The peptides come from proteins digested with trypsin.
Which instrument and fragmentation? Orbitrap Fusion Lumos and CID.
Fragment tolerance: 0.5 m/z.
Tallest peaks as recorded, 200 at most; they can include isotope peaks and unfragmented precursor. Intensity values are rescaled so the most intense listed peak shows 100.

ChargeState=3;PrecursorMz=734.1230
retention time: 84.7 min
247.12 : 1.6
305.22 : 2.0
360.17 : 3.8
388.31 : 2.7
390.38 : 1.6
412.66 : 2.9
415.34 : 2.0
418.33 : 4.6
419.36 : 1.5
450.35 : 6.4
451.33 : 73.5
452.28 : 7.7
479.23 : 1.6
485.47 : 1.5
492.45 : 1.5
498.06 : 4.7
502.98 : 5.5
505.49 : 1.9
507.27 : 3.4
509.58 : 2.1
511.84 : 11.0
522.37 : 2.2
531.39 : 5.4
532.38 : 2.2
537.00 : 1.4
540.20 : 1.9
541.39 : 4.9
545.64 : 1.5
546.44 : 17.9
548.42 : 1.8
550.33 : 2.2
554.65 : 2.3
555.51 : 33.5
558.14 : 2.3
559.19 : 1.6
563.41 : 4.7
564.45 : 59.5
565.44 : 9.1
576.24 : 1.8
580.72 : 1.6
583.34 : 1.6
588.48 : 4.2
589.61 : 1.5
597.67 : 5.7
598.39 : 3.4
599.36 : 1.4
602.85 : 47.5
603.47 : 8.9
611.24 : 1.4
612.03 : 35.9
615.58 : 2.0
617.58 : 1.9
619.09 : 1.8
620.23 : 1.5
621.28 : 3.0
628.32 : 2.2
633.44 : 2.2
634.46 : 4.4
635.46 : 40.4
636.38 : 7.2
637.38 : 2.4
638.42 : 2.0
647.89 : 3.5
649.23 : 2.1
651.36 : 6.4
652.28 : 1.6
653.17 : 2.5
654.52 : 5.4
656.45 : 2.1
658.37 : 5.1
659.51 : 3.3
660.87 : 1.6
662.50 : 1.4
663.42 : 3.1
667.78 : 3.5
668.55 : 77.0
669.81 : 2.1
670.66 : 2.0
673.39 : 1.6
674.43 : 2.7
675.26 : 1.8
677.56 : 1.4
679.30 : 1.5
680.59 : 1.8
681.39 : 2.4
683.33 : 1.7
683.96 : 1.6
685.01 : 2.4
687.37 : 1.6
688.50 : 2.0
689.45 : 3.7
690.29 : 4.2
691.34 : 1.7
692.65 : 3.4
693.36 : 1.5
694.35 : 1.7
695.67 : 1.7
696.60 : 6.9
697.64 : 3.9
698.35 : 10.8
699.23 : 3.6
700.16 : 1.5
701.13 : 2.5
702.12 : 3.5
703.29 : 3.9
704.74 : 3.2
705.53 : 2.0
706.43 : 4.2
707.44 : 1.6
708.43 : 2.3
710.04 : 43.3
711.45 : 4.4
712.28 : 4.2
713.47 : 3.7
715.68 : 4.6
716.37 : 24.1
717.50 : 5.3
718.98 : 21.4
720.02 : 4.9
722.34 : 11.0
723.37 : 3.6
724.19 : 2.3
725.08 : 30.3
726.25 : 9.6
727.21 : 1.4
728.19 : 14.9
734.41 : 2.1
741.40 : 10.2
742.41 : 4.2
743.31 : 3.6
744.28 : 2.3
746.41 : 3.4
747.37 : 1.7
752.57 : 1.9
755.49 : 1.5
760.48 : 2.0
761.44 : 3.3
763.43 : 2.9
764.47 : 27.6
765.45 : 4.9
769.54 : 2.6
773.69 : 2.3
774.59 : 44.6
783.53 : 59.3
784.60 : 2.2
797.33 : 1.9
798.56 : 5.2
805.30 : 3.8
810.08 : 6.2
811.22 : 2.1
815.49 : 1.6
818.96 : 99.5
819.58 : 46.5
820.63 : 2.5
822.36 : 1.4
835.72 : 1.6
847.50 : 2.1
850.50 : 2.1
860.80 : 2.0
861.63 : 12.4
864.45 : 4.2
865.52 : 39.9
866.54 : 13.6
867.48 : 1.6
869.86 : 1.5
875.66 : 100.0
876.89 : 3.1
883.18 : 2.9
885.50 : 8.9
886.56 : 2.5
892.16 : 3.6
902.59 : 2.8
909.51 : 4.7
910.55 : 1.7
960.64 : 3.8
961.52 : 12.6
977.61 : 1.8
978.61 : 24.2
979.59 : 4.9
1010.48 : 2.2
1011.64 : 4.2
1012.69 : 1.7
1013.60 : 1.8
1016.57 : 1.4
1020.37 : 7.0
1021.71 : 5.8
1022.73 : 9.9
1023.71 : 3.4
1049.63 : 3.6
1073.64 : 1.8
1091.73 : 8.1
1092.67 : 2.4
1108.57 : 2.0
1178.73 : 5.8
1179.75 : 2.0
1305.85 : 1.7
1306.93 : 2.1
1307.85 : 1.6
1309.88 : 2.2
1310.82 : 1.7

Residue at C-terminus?
Residue: lysine (K).

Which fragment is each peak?
b14(2+)	875.66
b13(2+)	818.96
b10(2+)	668.55
y1	451.33
y2	564.45
b12(2+)	783.53
b9-18(2+)	602.85
b12-18(2+)	774.59
b11-18(2+)	710.04
y3	635.46
y5	865.52
b9(2+)	612.03
b8(2+)	555.51
y4	764.47
y6	978.61
b11(2+)	718.98
prec-18(3+)	728.19
y5+i	866.54
y6-17	961.52
b7(2+)	511.84
b7	1022.73
y2+i	565.44
b6	885.50
y7	1091.73
y1+i	452.28
y3+i	636.38
y8	1178.73
b2	531.39
b5	798.56
y4+i	765.45
y6+i	979.59
b1	418.33
b3	588.48
y6-18	960.64
b7+i	1023.71
b6+i	886.56
y7+i	1092.67
b2+i	532.38
y5-18	847.50
y8+i	1179.75
b1+i	419.36
b3+i	589.61

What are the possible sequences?
1. [TMTpro]-LIGPLSHSILTEAIK[TMTpro]: confident

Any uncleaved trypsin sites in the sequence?
Zero missed sites.

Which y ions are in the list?
y1, y2, y3, y4, y5, y6, y7 and y8.